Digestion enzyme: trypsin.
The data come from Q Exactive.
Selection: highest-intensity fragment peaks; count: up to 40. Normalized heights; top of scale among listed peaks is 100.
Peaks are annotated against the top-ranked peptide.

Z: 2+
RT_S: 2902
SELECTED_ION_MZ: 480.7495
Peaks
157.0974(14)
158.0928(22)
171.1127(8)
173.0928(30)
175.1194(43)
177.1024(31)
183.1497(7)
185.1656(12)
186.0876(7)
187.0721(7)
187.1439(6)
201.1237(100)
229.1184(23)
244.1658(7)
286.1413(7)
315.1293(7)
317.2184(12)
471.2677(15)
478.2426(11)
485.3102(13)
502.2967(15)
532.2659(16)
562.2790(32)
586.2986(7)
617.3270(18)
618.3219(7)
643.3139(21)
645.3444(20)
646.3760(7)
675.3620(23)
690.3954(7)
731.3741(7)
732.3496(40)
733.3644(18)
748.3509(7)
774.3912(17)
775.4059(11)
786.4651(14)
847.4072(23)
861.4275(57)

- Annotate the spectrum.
  y1 +R 175.1194; y4 +C(+57.02)NL 562.2790; y5 +L 675.3620; y7 +GE 861.4275; b2 +VG 157.0974; b3 +E 286.1413; y1-NH3 158.0928

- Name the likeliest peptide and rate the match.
  1) VGELC(+57.02)NLR (0.99)

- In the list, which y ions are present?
  y1, y4, y5 and y7.

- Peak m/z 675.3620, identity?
  m/z 675.3620 is labelled y5, which refers to the last 5 residues (LCNLR), charge 1+.

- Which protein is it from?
  phospholipase D (THAPSDRAFT_261844, B8BY84, Thalassiosira pseudonana), residues 413 to 420.